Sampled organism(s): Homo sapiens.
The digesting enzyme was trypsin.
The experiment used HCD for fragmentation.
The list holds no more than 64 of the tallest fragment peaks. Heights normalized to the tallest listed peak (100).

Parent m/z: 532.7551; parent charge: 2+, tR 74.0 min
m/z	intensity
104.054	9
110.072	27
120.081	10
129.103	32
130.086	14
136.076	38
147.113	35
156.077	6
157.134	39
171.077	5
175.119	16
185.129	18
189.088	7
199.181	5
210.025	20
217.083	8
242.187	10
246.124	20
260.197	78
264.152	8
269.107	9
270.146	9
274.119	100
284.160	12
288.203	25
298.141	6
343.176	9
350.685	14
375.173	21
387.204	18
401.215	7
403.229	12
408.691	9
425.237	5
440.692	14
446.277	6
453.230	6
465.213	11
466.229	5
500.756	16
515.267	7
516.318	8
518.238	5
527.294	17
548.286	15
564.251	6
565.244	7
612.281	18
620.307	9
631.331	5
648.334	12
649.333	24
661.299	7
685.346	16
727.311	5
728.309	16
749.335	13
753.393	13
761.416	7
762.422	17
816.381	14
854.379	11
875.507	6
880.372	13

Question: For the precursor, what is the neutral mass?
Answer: 1063.496 Da. Working: subtract the proton mass 1.00728 from the m/z, then multiply by 2.

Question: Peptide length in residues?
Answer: It contains 9 residues.

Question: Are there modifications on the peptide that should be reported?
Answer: Affirmative: oxidation on M8.

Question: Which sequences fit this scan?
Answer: AIMHFGNM[Oxidation]K
ID confidence: confident

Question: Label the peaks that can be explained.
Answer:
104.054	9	immonium M
110.072	27	immonium H
120.081	10	immonium F
129.103	32	y1-H2O
130.086	14	y1-NH3
136.076	38	none
147.113	35	y1
156.077	6	none
157.134	39	a2
171.077	5	none
175.119	16	none
185.129	18	b2
189.088	7	none
199.181	5	none
210.025	20	none
217.083	8	none
242.187	10	none
246.124	20	none
260.197	78	none
264.152	8	none
269.107	9	none
270.146	9	none
274.119	100	none
284.160	12	none
288.203	25	none
298.141	6	none
343.176	9	y6-CH4SO(2+)
350.685	14	none
375.173	21	y6(2+)
387.204	18	none
401.215	7	y4-CH4SO
403.229	12	none
408.691	9	y7-CH4SO(2+)
425.237	5	a4
440.692	14	y7(2+)
446.277	6	none
453.230	6	b4
465.213	11	y4
466.229	5	none
500.756	16	parent-CH4SO(2+)
515.267	7	none
516.318	8	none
518.238	5	none
527.294	17	none
548.286	15	y5-CH4SO
564.251	6	none
565.244	7	none
612.281	18	y5
620.307	9	none
631.331	5	none
648.334	12	none
649.333	24	none
661.299	7	none
685.346	16	y6-CH4SO
727.311	5	none
728.309	16	none
749.335	13	y6
753.393	13	none
761.416	7	none
762.422	17	none
816.381	14	y7-CH4SO
854.379	11	none
875.507	6	none
880.372	13	none

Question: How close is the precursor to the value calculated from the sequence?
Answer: We calculate m/z 532.7544, so the error is +1.3 ppm.

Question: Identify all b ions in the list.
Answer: b2 and b4.

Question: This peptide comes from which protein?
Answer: Myosin-15 (MYH15, Q9Y2K3), residues 347 to 355; it is shared, with other genes numbering 1.